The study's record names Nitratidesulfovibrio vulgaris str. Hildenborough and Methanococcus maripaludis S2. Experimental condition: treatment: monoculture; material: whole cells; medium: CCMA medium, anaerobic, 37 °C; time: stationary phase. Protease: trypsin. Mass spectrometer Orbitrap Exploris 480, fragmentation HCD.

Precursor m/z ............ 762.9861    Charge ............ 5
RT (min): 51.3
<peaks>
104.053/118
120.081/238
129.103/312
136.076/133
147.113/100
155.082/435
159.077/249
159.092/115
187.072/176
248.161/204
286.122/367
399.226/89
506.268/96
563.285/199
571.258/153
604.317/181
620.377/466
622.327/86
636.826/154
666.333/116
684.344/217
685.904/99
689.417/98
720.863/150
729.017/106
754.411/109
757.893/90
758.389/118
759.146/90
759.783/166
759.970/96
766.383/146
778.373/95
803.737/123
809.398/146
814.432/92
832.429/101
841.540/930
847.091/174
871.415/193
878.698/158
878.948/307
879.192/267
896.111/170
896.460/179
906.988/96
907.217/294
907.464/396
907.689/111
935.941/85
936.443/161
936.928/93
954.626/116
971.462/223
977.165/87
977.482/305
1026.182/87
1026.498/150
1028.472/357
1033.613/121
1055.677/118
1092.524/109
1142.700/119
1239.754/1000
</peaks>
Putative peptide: DALGKHIFENFIEIKNAEWDSFRTAVTDWETK (prob. 99%)
Modifications: none
Chemical formula: C174H256N44O53
Monoisotopic mass: 3809.8689 Da
Mass error: +6.6 ppm
Share of listed intensity explained: 36%
Bond coverage: 17 of 31
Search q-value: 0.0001
Protein match: Glutamine synthetase (glnA, O59648)
What each peak is:
<peaks>
104.053/118 <?>
120.081/238 <F immonium>
129.103/312 <y1-18>
136.076/133 <?>
147.113/100 <y1>
155.082/435 <?>
159.077/249 <a2>
159.092/115 <W immonium>
187.072/176 <b2>
248.161/204 <y2>
286.122/367 <?>
399.226/89 <?>
506.268/96 <b9^2>
563.285/199 <y4>
571.258/153 <?>
604.317/181 <b6-18>
620.377/466 <?>
622.327/86 <b6>
636.826/154 <b11^2>
666.333/116 <?>
684.344/217 <?>
685.904/99 <?>
689.417/98 <?>
720.863/150 <y12^2>
729.017/106 <?>
754.411/109 <?>
757.893/90 <b13^2>
758.389/118 <b13^2 M+1>
759.146/90 <?>
759.783/166 <?>
759.970/96 <?>
766.383/146 <y19^3>
778.373/95 <y13^2>
803.737/123 <?>
809.398/146 <y20^3>
814.432/92 <b14^2>
832.429/101 <?>
841.540/930 <?>
847.091/174 <y21^3>
871.415/193 <y14^2>
878.698/158 <?>
878.948/307 <?>
879.192/267 <?>
896.111/170 <y22^3>
896.460/179 <?>
906.988/96 <?>
907.217/294 <?>
907.464/396 <?>
907.689/111 <?>
935.941/85 <y15^2>
936.443/161 <y15^2 M+1>
936.928/93 <?>
954.626/116 <?>
971.462/223 <y16^2>
977.165/87 <?>
977.482/305 <?>
1026.182/87 <?>
1026.498/150 <?>
1028.472/357 <y17^2>
1033.613/121 <?>
1055.677/118 <?>
1092.524/109 <y18^2>
1142.700/119 <?>
1239.754/1000 <?>
</peaks>